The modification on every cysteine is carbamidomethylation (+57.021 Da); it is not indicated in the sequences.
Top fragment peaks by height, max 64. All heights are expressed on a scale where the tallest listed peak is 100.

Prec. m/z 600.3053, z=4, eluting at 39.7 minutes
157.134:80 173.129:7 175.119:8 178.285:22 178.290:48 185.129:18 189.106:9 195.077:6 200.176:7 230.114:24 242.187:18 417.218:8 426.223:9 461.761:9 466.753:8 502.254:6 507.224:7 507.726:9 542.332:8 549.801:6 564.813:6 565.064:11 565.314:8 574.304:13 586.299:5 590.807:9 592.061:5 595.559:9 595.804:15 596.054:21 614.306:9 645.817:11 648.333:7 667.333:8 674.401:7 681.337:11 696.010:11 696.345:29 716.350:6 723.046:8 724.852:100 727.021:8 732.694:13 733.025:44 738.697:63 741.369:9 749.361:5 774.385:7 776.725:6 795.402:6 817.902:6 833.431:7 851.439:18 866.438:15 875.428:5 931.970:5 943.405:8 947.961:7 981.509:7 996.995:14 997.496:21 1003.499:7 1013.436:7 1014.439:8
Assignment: ALQSHLNSVSATWHAFGQTTNK - 0.99
Modified residues: none; Monoisotopic mass: 2397.1826 Da; Mass error: +4.0 ppm; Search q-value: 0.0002; Observed mass: 2397.192 Da; Residues whose order the peaks leave open: A1-L2, S4-N7, T12-W13, G17-K22
Annotation: y13 2+ at 724.852 | a2 at 157.134 | y20 3+ at 738.697 | QT internal at 230.114 | precursor-NH3 4+ at 596.054 | b8 at 851.439 | b2 at 185.129 | precursor-H2O 4+ at 595.804 | y8 at 866.438 | y11 2+ at 645.817 | y19 3+ at 696.010 | y12 2+ at 681.337 | b8 2+ at 426.223 | b9-H2O 2+ at 466.753 | b8-H2O 2+ at 417.218 | y14 2+ at 774.385 | b8-H2O at 833.431 | y6 at 648.333 | y9 at 1003.499 | y15 2+ at 817.902 | y7 at 795.402 | y9 2+ at 502.254

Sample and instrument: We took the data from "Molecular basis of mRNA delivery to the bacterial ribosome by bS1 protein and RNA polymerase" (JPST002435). Organism: Escherichia coli. Experimental condition: fraction: peptide SEC fraction 8. enzyme=trypsin. The instrument in this experiment was Orbitrap Fusion Lumos; ions were fragmented by HCD.